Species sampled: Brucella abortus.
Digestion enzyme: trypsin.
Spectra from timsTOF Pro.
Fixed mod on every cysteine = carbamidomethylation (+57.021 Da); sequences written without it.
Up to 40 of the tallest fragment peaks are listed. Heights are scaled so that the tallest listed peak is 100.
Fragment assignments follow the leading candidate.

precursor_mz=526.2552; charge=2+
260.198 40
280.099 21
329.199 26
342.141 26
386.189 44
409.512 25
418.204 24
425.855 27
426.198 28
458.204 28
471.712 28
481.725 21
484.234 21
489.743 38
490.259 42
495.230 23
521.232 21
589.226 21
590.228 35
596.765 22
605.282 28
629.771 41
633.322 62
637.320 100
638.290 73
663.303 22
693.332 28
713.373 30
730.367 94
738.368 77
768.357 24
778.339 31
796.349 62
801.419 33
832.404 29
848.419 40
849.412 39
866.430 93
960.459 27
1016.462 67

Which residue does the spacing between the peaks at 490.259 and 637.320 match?
Between the peaks lies a gap of 147.061, matching phenylalanine (F), for which the residue mass is 147.068.

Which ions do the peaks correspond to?
260.198: y2 | 490.259: y4 | 637.320: y5 | 738.368: y6 | 848.419: y7-H2O | 849.412: y7-NH3 | 866.430: y7

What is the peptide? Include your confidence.
- GQQTFDDIK, 99%

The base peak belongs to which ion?
It is y5 at m/z 637.320: the last 5 residues (FDDIK), charge 1+.

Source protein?
Kinesin (BruAb1_1029, Q57DA5), residues 1485 to 1493.

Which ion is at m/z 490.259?
The peak at m/z 490.259 is assigned to y4, which represents the last 4 residues (DDIK), charge 1+.

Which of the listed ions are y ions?
y2, y4, y5, y6 and y7.